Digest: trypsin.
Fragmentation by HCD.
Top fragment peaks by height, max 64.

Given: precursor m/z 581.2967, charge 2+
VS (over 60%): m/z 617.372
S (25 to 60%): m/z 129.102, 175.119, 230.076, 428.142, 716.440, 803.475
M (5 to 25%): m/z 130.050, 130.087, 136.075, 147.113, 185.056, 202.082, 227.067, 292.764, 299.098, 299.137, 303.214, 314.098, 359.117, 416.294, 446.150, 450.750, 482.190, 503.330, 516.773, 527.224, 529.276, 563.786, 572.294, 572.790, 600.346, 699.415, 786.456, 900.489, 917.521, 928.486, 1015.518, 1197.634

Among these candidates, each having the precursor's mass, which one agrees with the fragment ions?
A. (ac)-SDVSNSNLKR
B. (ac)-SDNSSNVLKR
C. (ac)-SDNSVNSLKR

C, sequence (ac)-SDNSVNSLKR.

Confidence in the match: near certain
Annotation: 617.37 y5 | 716.44 y6 | 803.48 y7 | 175.12 y1 | 230.08 internal DN | 428.14 b4-H2O | 227.07 b2-H2O | 600.35 y5-NH3 | 503.33 y4 | 202.08 internal NS | 446.15 b4 | 917.52 y8 | 130.05 b1 | 1015.52 y9-NH3 | 450.75 y8-NH3^2+ | 572.79 precursor-NH3^2+ | 572.29 precursor-H2O^2+ | 359.12 b3 | 303.21 y2 | 699.42 y6-NH3 | 416.29 y3 | 516.77 y9^2+ | 900.49 y8-NH3 | 786.46 y7-NH3